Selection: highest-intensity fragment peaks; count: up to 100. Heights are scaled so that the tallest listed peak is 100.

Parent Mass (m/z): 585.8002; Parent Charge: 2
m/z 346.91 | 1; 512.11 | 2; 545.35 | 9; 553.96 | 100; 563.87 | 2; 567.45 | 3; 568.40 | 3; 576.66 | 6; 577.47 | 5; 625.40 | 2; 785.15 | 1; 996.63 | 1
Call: RLM[Oxidation]EISSYR (0.90)
Formula: C49H83N15O16S | Monoisotopic mass: 1169.5863 Da | Precursor error: -0.4 ppm | Explained intensity: 7% | Bonds covered: 2 of 8 | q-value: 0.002 | Protein: Small ribosomal subunit protein uS13 (rpsM, A6QJ68) | Location: 79-87
Assignments: 512.11 -> y4+, 625.40 -> y5+ +I, 576.66 -> p-H2O++

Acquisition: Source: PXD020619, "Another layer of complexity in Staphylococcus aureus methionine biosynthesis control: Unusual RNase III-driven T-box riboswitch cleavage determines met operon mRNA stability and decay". The sample derives from Staphylococcus aureus subsp. aureus str. Newman. Sample conditions: strain: Newman; material: cells; medium: chemically defined medium without methionine; treatment: methionine addition after methionine deprivation; dose: 10 mM methionine. Peptides were produced with trypsin as the protease. Fragment masses are of low resolution, good to about 0.5 m/z.